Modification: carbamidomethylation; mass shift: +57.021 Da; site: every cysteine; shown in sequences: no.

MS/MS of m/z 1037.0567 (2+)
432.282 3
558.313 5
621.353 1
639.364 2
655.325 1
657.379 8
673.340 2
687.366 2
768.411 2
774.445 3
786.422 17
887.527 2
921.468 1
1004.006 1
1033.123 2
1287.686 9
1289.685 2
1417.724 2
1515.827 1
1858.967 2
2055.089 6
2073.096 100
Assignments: y3 = 432.282 | y6 = 774.445 | y7 = 887.527 | y11 = 1287.686 | y16 = 1858.967 | b5 = 558.313 | b6 = 657.379 | b7 = 786.422 | y16-NH3++ = 921.468 | b6-H2O = 639.364 | b7-H2O = 768.411 | parent = 2073.096
Match: TITLEVEPSDTIENVK(+86.04)AK (confidence 40%)
Observed mass: 2072.099 Da

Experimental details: Species of origin: Mus musculus. Experimental condition: material: kidney. The protease here was trypsin. Data were collected on timsTOF Pro. Note that fragments of known charge are reported as if singly charged.